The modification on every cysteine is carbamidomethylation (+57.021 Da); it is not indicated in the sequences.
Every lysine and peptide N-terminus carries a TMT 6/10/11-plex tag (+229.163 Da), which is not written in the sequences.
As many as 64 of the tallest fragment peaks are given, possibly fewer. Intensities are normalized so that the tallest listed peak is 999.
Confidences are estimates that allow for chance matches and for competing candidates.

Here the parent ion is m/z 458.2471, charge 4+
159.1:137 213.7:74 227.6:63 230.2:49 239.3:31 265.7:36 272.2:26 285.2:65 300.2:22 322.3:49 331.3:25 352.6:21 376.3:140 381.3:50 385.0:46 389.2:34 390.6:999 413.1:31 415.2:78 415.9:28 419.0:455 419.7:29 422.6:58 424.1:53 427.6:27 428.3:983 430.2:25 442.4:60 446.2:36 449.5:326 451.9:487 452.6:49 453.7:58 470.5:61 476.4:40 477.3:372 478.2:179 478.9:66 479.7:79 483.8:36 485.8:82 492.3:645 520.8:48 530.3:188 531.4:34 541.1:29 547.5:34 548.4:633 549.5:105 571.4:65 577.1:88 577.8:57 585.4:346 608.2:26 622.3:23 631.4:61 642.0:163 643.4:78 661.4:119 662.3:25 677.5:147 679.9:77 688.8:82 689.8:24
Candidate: SHDYNHWLATK (99%)
Theoretical neutral mass: 1828.9626 Da | Precursor error: -1.8 ppm | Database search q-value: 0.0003 | Source protein: Carbamoyl-phosphate synthase [ammonia], mitochondrial (Cps1, P07756) | Protein positions: 137-147 | Protein's organism: Rattus norvegicus | Observed mass: 1828.959 Da
Peak assignments:
b7^3+ 390.6
b8^3+ 428.3
b6^2+ 492.3
y3 548.4
b9^3+ 451.9
y2 477.3
b7^2+ 585.4
y3-H2O 530.3
b8^2+ 642.0
b9^2+ 677.5
y1 376.3
W immonium 159.1
y4 661.4
y3 iso1 549.5
y9^2+ 688.8
b10^3+ 485.8
y4 iso1 662.3

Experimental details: The biological material was derived from Rattus norvegicus. Enzyme: trypsin. Peptides were fragmented with CID and the spectra were recorded on Orbitrap Fusion Lumos. MS2 resolution: low (0.5 m/z tolerance).